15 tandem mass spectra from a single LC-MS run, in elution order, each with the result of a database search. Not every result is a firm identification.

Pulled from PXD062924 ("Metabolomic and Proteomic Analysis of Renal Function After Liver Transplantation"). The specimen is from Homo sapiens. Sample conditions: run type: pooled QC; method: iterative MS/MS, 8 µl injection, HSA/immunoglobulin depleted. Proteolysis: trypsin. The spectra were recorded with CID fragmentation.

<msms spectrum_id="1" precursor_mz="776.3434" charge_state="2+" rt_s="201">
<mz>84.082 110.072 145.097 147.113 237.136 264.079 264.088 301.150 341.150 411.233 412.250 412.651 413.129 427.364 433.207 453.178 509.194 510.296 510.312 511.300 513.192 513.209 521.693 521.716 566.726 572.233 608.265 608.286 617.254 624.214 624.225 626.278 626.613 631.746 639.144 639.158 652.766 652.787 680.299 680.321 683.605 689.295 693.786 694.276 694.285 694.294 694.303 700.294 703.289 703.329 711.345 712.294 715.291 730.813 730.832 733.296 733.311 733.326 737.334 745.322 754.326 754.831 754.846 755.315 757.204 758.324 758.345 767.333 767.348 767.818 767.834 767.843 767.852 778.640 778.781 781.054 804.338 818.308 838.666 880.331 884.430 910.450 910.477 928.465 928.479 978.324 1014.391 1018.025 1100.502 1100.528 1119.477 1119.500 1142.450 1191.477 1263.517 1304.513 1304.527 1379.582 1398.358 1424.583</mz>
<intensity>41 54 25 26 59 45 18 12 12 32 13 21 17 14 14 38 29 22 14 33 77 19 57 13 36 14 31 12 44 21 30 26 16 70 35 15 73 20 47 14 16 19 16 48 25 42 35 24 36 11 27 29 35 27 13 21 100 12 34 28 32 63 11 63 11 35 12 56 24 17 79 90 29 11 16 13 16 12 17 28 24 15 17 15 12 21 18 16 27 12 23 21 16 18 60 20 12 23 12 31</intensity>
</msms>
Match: TAQEGDHGSHVYTK and a sodium ion in place of a proton (+21.982 Da), position not fixed by the fragments [90%]
From protein: Alpha-2-macroglobulin (A2M, P01023); Taxon: Homo sapiens
Identified fragments: 767.834 (prec-NH3^2), 513.192 (b10-NH3^2), 652.766 (b12^2), 521.693 (b10^2), 767.333 (prec-H2O^2), 110.072 (Imm-H), 84.082 (Imm-K-NH3), 453.178 (b9^2), 703.289 (b13^2), 624.225 (b6), 509.194 (b5), 1100.502 (y10), 626.278 (y11^2), 147.113 (y1), 145.097 (a2), 694.285 (b13-H2O^2), 1379.582 (y12), 510.296 (y4), 910.450 (y8-H2O), 928.465 (y8), 301.150 (b3), 818.308 (b8), 1304.527 (b12)

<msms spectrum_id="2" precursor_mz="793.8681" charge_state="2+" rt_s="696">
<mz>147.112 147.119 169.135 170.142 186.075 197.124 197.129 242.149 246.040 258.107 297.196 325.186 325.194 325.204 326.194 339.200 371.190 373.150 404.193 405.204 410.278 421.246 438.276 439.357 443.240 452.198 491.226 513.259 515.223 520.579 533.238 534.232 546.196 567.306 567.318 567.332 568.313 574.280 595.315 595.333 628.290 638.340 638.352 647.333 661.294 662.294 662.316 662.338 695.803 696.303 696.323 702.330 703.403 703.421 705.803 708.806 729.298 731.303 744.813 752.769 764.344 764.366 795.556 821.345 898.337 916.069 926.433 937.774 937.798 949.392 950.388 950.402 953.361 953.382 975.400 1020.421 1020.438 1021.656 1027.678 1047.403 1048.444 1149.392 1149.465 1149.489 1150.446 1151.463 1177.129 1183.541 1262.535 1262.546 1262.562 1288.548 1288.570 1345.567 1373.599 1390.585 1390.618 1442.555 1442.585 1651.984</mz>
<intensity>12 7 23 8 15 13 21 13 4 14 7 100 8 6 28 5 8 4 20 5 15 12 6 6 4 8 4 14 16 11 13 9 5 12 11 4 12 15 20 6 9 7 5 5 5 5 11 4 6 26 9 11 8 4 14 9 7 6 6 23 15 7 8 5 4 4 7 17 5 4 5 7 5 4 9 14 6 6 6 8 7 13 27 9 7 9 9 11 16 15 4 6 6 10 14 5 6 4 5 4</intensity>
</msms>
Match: [Delta:H(2)C(2)]-VAQLEAQC[Carbamidomethyl]QEPC[Carbamidomethyl]K [85%]
Share of listed intensity explained: 37%; From protein: Fibrinogen gamma chain (FGG, P02679); Taxon: Homo sapiens
Identified fragments: 325.186 (b3), 1149.465 (y9), 169.135 (a2), 197.129 (b2), 404.193 (y3), 515.223 (y4-H2O), 1262.546 (y10), 410.278 (a4), 1373.599 (y11-NH3), 1020.421 (y8), 533.238 (y4), 147.112 (y1), 421.246 (b4-NH3), 567.318 (b5), 1183.541 (b10), 371.190 (internal QLE), 297.196 (a3), 926.433 (b8), 1390.618 (y11), 438.276 (b4), 695.803 (y11^2), 638.352 (b6), 546.196 (internal QC[Carbamidomethyl]QE), 661.294 (y5), 1262.562 (b11-H2O), 949.392 (y7)

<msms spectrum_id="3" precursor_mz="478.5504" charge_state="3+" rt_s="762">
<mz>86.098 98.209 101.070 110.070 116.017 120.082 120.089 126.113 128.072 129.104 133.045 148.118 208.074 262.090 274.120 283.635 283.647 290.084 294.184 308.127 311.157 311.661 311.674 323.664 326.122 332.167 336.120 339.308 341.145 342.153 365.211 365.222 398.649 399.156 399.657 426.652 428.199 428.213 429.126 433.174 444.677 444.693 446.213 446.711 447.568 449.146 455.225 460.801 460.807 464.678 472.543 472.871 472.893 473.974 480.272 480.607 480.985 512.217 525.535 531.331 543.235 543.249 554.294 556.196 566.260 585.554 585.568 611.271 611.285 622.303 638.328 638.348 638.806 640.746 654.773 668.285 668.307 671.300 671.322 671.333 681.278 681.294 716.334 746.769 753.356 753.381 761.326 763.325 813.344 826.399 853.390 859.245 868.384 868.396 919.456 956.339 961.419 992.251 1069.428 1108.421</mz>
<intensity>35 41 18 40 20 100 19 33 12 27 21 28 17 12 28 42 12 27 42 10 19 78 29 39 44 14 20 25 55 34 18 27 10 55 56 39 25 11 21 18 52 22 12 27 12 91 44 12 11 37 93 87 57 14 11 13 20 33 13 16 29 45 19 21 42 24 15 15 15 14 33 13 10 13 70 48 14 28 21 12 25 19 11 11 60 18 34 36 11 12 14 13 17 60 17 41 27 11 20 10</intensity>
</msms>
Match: [Delta:H(2)C(2)]-VSHSEDDC[Carbamidomethyl]LAFK [85%]
Share of listed intensity explained: 31%; From protein: Complement C3 (C3, P01024); Taxon: Homo sapiens
Identified fragments: 120.082 (Imm-F), 472.543 (prec-H2O^3), 472.871 (prec-NH3^3), 654.773 (y11^2), 753.356 (y6), 341.145 (b6^2), 294.184 (y2), 566.260 (b5), 283.635 (b5^2), 956.339 (b8), 110.070 (Imm-H), 86.098 (Imm-L/I), 638.328 (y5), 365.222 (y3), 681.278 (b6), 1069.428 (b9), 311.157 (y5-NH3^2), 868.384 (y7), 611.271 (y10^2), 332.167 (b3-H2O)

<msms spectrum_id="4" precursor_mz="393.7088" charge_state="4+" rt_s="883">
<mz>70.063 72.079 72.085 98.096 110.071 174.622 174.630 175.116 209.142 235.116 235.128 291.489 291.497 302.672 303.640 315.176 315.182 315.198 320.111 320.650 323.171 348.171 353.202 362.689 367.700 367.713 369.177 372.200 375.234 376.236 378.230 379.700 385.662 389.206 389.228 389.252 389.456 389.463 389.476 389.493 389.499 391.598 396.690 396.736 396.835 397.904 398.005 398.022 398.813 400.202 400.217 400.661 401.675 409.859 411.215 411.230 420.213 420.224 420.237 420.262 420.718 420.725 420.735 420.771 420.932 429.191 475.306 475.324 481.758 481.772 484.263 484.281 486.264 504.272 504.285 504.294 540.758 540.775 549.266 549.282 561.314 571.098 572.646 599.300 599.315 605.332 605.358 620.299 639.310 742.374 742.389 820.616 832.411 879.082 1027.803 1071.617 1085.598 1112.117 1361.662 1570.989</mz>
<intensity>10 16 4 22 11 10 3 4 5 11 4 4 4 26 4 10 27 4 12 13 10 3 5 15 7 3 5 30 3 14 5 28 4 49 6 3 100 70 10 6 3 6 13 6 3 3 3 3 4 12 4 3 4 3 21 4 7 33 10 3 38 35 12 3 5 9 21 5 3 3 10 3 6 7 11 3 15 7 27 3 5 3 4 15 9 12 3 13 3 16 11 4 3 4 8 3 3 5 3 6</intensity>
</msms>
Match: [Delta:H(2)C(2)]-LVHVEEPHTETVR [85%]
Share of listed intensity explained: 39%; From protein: Alpha-2-macroglobulin (A2M, P01023); Taxon: Homo sapiens
Identified fragments: 389.456 (prec-NH3^4), 389.206 (prec-H2O^4), 420.224 (y7^2), 549.266 (y9^2), 302.672 (b5^2), 411.215 (y7-H2O^2), 475.306 (b4), 72.079 (Imm-V), 362.689 (y6-H2O^2), 540.758 (y9-NH3^2), 599.300 (b10^2), 376.236 (b3), 605.332 (y5), 742.389 (y6), 110.071 (Imm-H), 323.171 (b8^3), 70.063 (Imm-P), 504.272 (y4), 486.264 (y4-H2O), 175.116 (y1), 375.234 (y3)

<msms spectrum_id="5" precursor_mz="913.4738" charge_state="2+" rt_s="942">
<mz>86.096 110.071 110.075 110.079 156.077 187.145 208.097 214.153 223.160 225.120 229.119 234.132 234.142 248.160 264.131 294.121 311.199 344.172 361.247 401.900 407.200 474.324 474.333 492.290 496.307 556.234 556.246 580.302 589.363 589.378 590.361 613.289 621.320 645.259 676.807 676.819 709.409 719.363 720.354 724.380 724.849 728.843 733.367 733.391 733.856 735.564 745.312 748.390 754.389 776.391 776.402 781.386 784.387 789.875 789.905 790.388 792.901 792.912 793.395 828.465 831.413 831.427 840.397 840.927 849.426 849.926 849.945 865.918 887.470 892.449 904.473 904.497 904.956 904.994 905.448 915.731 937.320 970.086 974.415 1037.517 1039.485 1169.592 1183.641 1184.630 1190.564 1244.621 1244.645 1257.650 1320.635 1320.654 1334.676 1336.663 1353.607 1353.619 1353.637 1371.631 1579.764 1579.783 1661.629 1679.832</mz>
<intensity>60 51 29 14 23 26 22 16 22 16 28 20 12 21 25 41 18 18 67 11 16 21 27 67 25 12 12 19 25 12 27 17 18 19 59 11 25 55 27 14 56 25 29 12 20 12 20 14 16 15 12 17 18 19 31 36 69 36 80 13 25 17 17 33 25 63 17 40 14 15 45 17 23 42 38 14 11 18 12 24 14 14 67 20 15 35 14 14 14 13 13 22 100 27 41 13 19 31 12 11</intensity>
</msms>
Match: LQHLENELTHDIITK, carrying a sodium ion in place of a proton (+21.982 Da) at an undetermined site [90%]
From protein: Alpha-1-antitrypsin (SERPINA1, P01009); Taxon: Homo sapiens
Identified fragments: 792.901 (y13^2), 361.247 (y3), 1183.641 (y10), 492.290 (b4), 86.096 (Imm-L/I), 724.849 (b12-NH3^2), 110.071 (Imm-H), 904.473 (prec-H2O^2), 789.905 (b13^2), 733.367 (b12^2), 589.363 (y5), 831.413 (b14-H2O^2), 904.956 (prec-NH3^2), 474.324 (y4), 248.160 (y2), 784.387 (y13-NH3^2), 781.386 (b13-NH3^2), 214.153 (a2), 225.120 (b2-NH3), 724.380 (y12^2), 1334.676 (y11), 1679.832 (b14), 676.819 (b11^2)

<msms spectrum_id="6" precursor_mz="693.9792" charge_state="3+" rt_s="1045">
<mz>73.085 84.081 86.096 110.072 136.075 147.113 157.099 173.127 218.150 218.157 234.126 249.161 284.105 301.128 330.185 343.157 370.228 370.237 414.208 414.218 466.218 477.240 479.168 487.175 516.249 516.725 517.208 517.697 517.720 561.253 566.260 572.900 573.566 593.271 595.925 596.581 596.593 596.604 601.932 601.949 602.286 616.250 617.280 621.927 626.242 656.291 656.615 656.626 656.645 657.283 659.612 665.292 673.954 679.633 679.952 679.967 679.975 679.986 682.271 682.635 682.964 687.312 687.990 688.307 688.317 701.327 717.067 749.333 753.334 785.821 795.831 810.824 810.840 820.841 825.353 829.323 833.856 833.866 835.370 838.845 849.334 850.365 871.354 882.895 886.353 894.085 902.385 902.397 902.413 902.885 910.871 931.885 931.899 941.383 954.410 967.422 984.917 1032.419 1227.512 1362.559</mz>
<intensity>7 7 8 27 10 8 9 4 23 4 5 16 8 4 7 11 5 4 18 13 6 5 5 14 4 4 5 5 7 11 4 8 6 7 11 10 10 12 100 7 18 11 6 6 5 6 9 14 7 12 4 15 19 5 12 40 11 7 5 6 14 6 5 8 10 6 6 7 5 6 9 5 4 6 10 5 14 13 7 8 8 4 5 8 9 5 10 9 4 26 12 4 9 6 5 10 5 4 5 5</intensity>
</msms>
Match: none found

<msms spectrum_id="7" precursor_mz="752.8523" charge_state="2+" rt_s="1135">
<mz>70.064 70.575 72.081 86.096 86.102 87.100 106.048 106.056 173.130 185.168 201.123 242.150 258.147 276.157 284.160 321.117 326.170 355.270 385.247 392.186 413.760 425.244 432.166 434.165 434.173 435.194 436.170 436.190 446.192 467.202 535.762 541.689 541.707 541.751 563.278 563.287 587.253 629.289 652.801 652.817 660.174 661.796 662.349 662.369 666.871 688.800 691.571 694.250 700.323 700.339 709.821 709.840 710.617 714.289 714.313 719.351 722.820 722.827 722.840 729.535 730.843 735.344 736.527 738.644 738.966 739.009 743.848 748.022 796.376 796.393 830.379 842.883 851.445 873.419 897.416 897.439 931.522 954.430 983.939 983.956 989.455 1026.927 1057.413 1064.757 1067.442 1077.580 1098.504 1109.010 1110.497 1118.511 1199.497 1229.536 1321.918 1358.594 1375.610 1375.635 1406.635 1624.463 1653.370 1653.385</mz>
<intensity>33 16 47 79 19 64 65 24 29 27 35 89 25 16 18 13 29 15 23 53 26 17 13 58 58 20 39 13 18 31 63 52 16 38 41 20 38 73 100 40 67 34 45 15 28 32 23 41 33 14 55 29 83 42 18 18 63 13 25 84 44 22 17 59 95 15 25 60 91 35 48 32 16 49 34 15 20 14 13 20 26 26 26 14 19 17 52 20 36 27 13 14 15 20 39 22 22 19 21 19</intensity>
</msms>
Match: unidentified

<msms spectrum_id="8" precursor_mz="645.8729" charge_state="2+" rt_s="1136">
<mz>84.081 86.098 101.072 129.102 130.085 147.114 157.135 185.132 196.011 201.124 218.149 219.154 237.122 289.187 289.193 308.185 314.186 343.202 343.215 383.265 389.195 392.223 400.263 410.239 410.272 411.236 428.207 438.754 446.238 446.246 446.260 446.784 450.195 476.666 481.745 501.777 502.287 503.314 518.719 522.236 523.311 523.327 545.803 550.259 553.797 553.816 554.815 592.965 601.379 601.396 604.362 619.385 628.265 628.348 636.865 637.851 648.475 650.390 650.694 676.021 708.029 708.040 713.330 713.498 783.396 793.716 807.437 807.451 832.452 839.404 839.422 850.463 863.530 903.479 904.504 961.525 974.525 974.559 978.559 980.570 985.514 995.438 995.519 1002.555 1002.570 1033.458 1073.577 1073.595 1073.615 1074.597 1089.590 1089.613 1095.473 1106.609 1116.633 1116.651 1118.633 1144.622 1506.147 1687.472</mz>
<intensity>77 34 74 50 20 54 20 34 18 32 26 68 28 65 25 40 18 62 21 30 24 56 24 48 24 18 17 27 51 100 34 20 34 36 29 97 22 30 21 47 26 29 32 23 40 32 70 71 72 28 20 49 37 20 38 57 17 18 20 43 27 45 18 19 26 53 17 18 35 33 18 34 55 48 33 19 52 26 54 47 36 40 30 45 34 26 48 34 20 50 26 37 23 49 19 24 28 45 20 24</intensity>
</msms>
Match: ALQDQLVLVAAK with a sodium ion in place of a proton (+21.982 Da); the site is not settled [90%]
From protein: Angiotensinogen (AGT, P01019); Taxon: Homo sapiens
Identified fragments: 84.081 (Imm-K-NH3), 101.072 (Imm-Q), 289.187 (y3), 978.559 (y9), 147.114 (y1), 129.102 (y1-H2O), 1106.609 (y10), 903.479 (b8), 1144.622 (b11), 1002.555 (b9), 636.865 (prec-H2O^2), 985.514 (b9-NH3), 1073.595 (b10), 86.098 (Imm-L/I), 450.195 (b4), 201.124 (y2-NH3), 553.816 (y10^2), 383.265 (internal VLVA), 974.559 (a9), 218.149 (y2), 1089.590 (y10-NH3), 130.085 (y1-NH3), 157.135 (a2), 713.498 (y7), 961.525 (y9-NH3), 1116.633 (a11)

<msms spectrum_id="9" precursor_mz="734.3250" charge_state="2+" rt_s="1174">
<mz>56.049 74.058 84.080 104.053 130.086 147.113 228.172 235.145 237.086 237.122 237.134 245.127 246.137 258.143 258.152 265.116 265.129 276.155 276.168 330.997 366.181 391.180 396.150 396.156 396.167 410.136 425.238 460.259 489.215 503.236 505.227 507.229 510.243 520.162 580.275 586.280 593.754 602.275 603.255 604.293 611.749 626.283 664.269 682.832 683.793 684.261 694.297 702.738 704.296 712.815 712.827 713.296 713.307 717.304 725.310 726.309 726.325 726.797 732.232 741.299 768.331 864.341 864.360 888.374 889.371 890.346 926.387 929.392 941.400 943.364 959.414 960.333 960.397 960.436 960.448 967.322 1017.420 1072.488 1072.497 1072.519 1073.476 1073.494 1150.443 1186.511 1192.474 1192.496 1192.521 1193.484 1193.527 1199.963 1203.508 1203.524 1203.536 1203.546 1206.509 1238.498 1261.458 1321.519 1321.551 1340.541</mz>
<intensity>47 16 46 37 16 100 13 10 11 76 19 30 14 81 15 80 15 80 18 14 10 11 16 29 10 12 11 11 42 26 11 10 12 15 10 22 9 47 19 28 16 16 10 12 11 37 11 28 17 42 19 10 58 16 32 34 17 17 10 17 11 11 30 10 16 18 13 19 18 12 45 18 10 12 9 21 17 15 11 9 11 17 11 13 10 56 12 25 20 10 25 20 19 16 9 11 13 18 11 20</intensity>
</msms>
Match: TYMLAFDVNDEK plus a sodium ion in place of a proton (+21.982 Da), site not determined [90%]
From protein: Alpha-1-acid glycoprotein 1 (ORM1, P02763); Taxon: Homo sapiens
Identified fragments: 147.113 (y1), 258.143 (y2-H2O), 276.155 (y2), 265.116 (b2), 237.122 (a2), 1192.496 (b10), 602.275 (y10^2), 84.080 (Imm-K-NH3), 959.414 (y8), 104.053 (Imm-M), 725.310 (prec-H2O^2), 864.360 (b7), 396.156 (b3), 604.293 (y5), 586.280 (y5-H2O), 1203.536 (y10), 941.400 (y8-H2O), 741.299 (y6), 130.086 (y1-NH3), 1072.488 (y9), 1186.511 (y10-NH3), 505.227 (y4), 391.180 (y3), 683.793 (y11^2), 1321.551 (b11), 237.086 (internal D[Cation:Na]V), 888.374 (y7), 580.275 (b5), 593.754 (y10-NH3^2)

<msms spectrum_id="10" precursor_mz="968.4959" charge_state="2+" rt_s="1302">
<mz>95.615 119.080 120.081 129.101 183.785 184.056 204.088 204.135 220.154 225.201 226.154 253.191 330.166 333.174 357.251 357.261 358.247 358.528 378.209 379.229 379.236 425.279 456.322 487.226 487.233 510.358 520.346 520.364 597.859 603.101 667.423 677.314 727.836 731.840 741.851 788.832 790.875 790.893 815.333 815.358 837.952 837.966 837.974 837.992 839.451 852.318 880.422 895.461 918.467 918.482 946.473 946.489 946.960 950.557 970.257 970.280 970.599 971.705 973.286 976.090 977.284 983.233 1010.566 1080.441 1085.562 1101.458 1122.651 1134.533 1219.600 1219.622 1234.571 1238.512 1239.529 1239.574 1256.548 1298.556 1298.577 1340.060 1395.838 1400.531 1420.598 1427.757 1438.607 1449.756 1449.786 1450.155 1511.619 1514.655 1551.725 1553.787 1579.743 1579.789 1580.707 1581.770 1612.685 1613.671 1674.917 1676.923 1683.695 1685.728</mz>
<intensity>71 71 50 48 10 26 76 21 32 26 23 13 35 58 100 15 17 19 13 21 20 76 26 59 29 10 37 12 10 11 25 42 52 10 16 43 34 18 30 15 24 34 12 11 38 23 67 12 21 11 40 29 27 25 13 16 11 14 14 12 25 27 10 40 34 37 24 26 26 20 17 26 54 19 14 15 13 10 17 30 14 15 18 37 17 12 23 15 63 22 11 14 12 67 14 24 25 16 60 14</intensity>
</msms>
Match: TC[Carbamidomethyl]PKPDDLPFSTVVPLK, carrying a sodium ion in place of a proton (+21.982 Da) at an undetermined site [25%]
Identified fragments: 357.251 (y3), 120.081 (Imm-F), 129.101 (y1-H2O), 1449.756 (y13), 487.233 (b4), 456.322 (y4), 1674.917 (y15), 837.952 (y15^2), 895.461 (b16^2), 1579.743 (b14), 731.840 (b13-H2O^2)

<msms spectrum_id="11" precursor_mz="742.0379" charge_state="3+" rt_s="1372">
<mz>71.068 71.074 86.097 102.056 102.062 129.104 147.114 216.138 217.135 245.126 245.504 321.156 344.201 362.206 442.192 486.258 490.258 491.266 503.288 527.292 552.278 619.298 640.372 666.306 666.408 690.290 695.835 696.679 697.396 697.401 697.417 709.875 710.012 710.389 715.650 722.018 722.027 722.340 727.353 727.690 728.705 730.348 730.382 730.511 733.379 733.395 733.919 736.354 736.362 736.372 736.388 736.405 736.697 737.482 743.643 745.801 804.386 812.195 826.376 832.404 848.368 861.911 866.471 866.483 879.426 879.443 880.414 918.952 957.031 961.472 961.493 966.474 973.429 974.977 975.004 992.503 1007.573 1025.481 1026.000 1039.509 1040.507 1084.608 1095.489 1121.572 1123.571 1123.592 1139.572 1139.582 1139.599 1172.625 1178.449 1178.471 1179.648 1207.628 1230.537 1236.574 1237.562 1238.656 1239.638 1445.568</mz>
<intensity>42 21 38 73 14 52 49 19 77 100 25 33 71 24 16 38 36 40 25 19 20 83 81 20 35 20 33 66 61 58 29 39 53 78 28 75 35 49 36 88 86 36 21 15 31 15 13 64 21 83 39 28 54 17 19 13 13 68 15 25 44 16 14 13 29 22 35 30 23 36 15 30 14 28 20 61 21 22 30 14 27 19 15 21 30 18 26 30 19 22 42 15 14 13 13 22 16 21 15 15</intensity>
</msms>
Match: LREQLGPVTQEFWDNLEK + a sodium ion in place of a proton (+21.982 Da) (site open) [40%]
Identified fragments: 640.372 (b5), 102.056 (Imm-E), 697.401 (b6), 129.104 (y1-H2O), 147.114 (y1), 86.097 (Imm-L/I), 486.258 (y4-NH3), 966.474 (b16-NH3^2), 974.977 (b16^2), 503.288 (y4), 736.362 (prec-NH3^3), 666.306 (y10^2), 527.292 (b4), 826.376 (y6), 1039.509 (b17^2), 973.429 (y7), 1230.537 (y9)

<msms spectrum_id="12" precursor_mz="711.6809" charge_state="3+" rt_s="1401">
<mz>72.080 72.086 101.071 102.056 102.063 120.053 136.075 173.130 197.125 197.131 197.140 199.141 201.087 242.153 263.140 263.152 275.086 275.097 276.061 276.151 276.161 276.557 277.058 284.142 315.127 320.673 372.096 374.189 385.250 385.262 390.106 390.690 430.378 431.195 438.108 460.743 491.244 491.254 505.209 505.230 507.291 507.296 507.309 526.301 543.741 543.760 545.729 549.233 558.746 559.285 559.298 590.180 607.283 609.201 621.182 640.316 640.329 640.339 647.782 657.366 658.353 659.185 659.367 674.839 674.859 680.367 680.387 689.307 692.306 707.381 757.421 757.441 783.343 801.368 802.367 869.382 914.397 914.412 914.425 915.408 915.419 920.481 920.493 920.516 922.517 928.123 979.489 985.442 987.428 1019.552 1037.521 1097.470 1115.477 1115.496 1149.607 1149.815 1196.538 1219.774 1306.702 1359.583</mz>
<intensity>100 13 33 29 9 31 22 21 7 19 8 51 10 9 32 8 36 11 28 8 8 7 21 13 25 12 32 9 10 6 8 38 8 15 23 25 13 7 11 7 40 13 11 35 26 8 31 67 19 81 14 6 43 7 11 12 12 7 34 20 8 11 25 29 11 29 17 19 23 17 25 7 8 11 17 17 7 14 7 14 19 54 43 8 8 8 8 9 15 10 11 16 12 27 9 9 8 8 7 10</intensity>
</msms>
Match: [Delta:H(2)C(2)]-LGQSLDC[Carbamidomethyl]NAEVYVVPWEK [80%]
Identified fragments: 72.080 (Imm-V), 559.285 (y4), 920.493 (y7), 507.291 (b5-H2O), 101.071 (Imm-Q), 102.056 (Imm-E), 315.127 (internal NAE), 757.421 (y6), 460.743 (y7^2), 136.075 (Imm-Y), 197.131 (b2), 1097.470 (b10-NH3), 320.673 (y5-H2O^2), 640.329 (b6), 1019.552 (y8), 1359.583 (b12-NH3), 985.442 (b9), 390.106 (internal DC[Carbamidomethyl]N), 783.343 (b7-NH3), 276.151 (y2), 658.353 (y5), 1196.538 (b11-NH3), 914.397 (b8), 640.339 (y5-H2O)

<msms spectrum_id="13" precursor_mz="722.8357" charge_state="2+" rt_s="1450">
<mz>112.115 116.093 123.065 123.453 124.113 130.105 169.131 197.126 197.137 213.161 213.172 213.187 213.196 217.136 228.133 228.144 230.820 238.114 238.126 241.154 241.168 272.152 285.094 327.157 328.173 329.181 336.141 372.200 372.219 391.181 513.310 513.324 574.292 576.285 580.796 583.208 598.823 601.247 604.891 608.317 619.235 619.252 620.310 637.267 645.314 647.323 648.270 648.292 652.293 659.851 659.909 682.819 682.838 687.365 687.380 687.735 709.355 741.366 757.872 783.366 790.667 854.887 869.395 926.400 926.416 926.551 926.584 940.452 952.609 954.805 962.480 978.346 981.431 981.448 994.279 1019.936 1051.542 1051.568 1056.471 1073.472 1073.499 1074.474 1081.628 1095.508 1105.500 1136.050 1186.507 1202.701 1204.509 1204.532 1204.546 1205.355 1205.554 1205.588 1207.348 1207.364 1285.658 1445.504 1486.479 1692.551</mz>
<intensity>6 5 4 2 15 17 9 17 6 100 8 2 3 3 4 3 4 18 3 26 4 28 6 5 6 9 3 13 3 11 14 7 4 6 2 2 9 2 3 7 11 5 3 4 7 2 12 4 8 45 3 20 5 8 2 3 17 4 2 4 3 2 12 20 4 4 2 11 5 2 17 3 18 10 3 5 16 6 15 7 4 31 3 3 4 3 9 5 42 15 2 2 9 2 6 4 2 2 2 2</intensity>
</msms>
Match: [Delta:H(2)C(2)]-TLMFGSYLDDEK [30%]
Identified fragments: 213.161 (a2), 1204.509 (y10), 241.154 (b2), 1056.471 (y9-NH3), 372.200 (b3), 869.395 (y7), 391.181 (y3), 1186.507 (y10-H2O), 645.314 (b6-H2O), 1073.472 (y9), 576.285 (b5), 926.416 (y8)

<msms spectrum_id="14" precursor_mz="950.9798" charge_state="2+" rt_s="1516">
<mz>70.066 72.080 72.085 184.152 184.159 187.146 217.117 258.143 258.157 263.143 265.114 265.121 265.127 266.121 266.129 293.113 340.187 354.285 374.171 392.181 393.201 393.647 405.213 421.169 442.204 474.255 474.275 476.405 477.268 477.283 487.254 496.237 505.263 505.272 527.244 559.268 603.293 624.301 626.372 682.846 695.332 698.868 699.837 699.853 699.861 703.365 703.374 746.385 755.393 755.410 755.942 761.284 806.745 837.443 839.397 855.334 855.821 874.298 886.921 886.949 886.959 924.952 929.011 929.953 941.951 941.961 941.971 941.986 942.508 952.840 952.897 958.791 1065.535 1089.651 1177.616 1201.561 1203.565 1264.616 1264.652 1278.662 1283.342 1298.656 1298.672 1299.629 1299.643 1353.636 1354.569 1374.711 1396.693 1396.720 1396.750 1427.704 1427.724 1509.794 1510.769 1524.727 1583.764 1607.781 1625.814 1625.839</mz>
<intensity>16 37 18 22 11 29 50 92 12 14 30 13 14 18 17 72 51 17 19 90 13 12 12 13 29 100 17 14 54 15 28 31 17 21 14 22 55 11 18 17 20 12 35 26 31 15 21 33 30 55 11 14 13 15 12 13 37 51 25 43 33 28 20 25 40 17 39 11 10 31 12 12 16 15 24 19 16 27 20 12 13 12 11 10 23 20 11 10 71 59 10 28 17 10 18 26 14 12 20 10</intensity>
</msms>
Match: no reliable match

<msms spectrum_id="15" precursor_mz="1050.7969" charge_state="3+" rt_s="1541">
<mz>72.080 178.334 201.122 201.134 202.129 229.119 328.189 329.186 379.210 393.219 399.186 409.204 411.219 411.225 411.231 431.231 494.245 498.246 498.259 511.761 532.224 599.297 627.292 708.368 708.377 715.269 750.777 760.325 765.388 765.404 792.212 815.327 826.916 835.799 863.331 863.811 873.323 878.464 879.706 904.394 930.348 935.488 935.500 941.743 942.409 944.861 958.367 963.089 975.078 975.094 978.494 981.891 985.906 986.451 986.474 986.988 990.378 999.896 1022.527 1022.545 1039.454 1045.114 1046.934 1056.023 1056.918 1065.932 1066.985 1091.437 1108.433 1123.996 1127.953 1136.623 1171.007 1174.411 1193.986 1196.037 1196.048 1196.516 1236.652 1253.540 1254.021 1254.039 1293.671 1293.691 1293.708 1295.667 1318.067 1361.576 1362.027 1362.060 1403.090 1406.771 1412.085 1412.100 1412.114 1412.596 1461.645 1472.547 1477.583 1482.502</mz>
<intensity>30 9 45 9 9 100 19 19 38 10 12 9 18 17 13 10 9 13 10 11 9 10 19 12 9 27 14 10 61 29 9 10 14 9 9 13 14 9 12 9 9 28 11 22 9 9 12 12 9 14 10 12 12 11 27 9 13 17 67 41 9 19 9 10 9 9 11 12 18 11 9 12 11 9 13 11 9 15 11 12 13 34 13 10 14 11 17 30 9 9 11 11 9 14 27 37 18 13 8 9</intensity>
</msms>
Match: EVVTSEDGSDC[Carbamidomethyl]PEAMDLGTLSGIGTLDGFR plus a sodium ion in place of a proton (+21.982 Da), site not determined [90%]
From protein: Fibrinogen alpha chain (FGA, P02671); Taxon: Homo sapiens
Identified fragments: 229.119 (b2), 1022.527 (y10), 765.388 (y7), 201.122 (a2), 379.210 (y3), 1412.596 (y27^2+i), 1254.039 (y24^2+i), 72.080 (Imm-V), 1361.576 (y26^2), 986.474 (y19^2), 941.743 (y27^3), 1045.114 (prec-NH3^3), 627.292 (b6-H2O), 328.189 (b3), 1461.645 (y28^2), 1318.067 (y25^2), 411.225 (b4-H2O), 1412.100 (y27^2), 826.916 (y16^2), 1293.671 (y13), 708.368 (y6), 1253.540 (y24^2), 935.500 (y9), 511.761 (y10^2), 1196.037 (y23^2), 1236.652 (y12), 1403.090 (y27-H2O^2), 1406.771 (y14), 1123.996 (y21^2), 498.259 (b5-H2O), 431.231 (y8-NH3^2), 760.325 (b7), 904.394 (b9), 494.245 (y4), 878.464 (y8)